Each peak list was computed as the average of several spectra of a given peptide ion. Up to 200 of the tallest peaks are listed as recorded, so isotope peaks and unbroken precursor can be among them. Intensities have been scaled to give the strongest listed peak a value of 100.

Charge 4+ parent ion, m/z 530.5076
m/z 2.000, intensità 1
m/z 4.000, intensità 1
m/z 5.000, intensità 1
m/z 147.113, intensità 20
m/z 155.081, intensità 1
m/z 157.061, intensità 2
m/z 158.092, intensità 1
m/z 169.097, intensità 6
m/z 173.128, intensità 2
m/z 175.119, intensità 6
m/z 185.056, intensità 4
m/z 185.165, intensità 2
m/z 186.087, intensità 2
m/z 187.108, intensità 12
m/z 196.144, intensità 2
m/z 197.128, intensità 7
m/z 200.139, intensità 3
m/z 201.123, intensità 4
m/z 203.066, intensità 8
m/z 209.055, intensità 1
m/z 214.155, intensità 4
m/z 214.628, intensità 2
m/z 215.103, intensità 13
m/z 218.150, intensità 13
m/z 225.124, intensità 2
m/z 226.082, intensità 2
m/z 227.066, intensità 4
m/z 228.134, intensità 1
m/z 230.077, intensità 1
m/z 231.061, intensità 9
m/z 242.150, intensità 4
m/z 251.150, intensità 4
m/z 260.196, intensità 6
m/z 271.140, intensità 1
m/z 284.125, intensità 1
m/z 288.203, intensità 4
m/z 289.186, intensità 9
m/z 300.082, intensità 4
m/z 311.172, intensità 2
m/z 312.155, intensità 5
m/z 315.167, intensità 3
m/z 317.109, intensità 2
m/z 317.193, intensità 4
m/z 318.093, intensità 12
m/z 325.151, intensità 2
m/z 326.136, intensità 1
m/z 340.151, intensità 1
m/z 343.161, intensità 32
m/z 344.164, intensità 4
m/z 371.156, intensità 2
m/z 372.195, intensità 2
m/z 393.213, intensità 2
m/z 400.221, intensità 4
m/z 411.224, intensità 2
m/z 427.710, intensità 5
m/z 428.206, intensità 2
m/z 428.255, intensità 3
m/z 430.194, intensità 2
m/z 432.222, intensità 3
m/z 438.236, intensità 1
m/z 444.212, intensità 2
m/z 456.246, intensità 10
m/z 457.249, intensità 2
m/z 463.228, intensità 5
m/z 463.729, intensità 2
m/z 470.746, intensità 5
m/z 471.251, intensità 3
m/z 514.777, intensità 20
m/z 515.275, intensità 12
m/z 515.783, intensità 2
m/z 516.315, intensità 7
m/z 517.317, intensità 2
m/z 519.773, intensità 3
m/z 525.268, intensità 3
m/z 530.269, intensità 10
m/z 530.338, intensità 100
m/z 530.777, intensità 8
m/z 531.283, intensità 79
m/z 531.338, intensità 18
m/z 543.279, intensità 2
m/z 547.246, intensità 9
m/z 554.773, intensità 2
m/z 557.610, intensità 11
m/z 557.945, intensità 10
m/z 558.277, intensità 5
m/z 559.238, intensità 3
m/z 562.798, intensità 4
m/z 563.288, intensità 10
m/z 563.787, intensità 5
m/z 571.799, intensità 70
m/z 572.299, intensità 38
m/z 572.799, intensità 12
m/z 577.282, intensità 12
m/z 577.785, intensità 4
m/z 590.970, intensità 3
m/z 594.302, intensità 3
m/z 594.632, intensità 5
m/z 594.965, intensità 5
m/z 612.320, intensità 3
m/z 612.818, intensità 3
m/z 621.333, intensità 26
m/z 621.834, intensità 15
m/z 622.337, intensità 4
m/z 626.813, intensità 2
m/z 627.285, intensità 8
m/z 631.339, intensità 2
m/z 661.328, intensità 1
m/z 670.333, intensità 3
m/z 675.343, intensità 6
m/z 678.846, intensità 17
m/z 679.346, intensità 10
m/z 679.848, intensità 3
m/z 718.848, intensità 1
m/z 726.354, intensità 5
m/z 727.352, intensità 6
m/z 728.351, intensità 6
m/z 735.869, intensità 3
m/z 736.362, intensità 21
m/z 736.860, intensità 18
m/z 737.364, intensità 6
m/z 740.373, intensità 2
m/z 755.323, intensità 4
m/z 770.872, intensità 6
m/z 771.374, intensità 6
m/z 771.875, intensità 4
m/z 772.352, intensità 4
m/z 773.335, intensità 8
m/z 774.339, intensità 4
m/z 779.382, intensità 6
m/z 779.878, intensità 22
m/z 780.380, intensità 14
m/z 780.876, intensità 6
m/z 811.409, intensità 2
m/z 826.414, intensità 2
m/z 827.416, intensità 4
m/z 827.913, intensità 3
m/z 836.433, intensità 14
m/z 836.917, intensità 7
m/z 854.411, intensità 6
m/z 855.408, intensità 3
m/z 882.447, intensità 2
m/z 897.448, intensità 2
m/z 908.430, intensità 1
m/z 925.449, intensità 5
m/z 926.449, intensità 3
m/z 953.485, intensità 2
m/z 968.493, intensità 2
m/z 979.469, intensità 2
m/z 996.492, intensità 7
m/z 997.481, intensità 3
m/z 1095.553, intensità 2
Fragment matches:
147.113 → y1
187.108 → a2
200.139 → y2-H2O
201.123 → y2-NH3
215.103 → b2
218.150 → y2
289.186 → y3
315.167 → a3
325.151 → b3-H2O
326.136 → b3-NH3
343.161 → b3
344.164 → b3 isotope
400.221 → y4-NH3
428.255 → a4
438.236 → b4-H2O
456.246 → b4
457.249 → b4 isotope
516.315 → y5
517.317 → y5 isotope
631.339 → y6
Peptide: VDQLS(+42.01)NDVNAM(+15.99)RSDVQAAK
How sure: fairly high
Chemical formula: C85H143N27O34S
Calculated monoisotopic mass: 2118.0011 Da
Matched intensity: 13%
Protein's organism: Escherichia coli
Order not shown by the fragments: V1-D2, S5-S13, V15-Q16

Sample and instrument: Taxon: Escherichia coli. Fragmentation mode: HCD.